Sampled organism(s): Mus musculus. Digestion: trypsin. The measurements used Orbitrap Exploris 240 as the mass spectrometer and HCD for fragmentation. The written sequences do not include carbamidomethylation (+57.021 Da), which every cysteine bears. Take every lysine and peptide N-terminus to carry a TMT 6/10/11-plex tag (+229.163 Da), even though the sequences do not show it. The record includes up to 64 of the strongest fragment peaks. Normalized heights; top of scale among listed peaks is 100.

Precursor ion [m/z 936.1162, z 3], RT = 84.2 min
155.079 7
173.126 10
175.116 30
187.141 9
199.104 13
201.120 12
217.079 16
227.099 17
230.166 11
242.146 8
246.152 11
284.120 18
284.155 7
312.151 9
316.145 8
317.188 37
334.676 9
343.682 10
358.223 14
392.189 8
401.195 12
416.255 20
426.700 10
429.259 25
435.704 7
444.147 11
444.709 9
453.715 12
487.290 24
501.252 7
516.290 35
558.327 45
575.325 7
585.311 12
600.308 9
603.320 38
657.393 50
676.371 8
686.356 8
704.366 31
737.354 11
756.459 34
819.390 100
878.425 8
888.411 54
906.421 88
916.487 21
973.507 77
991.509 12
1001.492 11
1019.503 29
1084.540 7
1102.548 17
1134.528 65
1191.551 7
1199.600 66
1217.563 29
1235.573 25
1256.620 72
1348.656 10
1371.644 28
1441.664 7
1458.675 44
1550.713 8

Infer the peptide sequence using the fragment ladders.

Neutral precursor mass: 2805.327 Da, from m/z 936.1162 at charge 3+.

y series (read from the C-terminus; start 19.018, water plus a proton):
y1 175.116: +156.098 = R
y2 246.152: +71.036 = A
y3 317.188: +71.036 = A
y4 416.255: +99.067 = V
y5 487.290: +71.035 = A
y6 558.327: +71.037 = A
y7 657.393: +99.066 = V
y8 756.459: +99.066 = V
y9 916.487: +160.028 = C(+57.02)
y10 973.507: +57.020 = G
y11 1102.548: +129.041 = E
y12 1199.600: +97.052 = P
y13 1256.620: +57.020 = G
y14 1371.644: +115.024 = perhaps D
y15 1458.675: +87.031 = S
Step from the final y ion to the whole peptide (MH+): 1347.66 = residues not identified by this step

The b-ion series, read from the N-terminus, with a start of 1.007 (one proton):
b 358.223: +357.216 = a gap consistent with Q, or A + G, after taking off the terminal +229.16
b 429.259: +71.036 = A
b 516.290: +87.031 = S
b 603.320: +87.030 = S
b 704.366: +101.046 = T
b 819.390: +115.024 = D
b 906.421: +87.031 = S
b 1019.503: +113.082 = L/I
b 1134.528: +115.025 = D
b 1235.573: +101.045 = T
b 1348.656: +113.083 = L/I
b 1550.713: +202.057 = a gap consistent with D + S

These singly charged ions give only part of the sequence: {357.216}ASSTDSLDTLS{115.024}GPEGCVVAAVAAR. L = Leu or Ile.

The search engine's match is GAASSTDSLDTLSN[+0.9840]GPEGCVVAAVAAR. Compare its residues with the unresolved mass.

The gap of 357.216 is [+229.1629]-GA, calculated 357.222.
The gap of 115.024 is N[+0.9840], calculated 115.027.
Calculated mass 2805.365 Da; observed 2805.327 Da.

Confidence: almost certain, 99%
Peak identities: internal GP = 155.08, internal SL-CO = 173.13, y1+ = 175.12, internal PE-CO = 199.10, internal SL = 201.12, internal TD = 217.08, internal PE = 227.10, cleaved tag = 230.17, internal VAA = 242.15, y2+ = 246.15, internal GPE = 284.12, internal DSL = 316.15, y3+ = 317.19, b2+ = 358.22, y4+ = 416.26, b3+ = 429.26, internal PEGC = 444.15, y5+ = 487.29, b4+ = 516.29, y6+ = 558.33, a5+ = 575.33, b5-H2O+ = 585.31, y12++ = 600.31, b5+ = 603.32, y7+ = 657.39, a6+ = 676.37, b6-H2O+ = 686.36, b6+ = 704.37, y8+ = 756.46, b7+ = 819.39, a8+ = 878.43, b8-H2O+ = 888.41, b8+ = 906.42, y9+ = 916.49, y10+ = 973.51, a9+ = 991.51, b9-H2O+ = 1001.49, b9+ = 1019.50, y11-H2O+ = 1084.54, y11+ = 1102.55, b10+ = 1134.53, y12+ = 1199.60, b11-H2O+ = 1217.56, b11+ = 1235.57, y13+ = 1256.62, b12+ = 1348.66, y14+ = 1371.64, y15+ = 1458.68, b14+ = 1550.71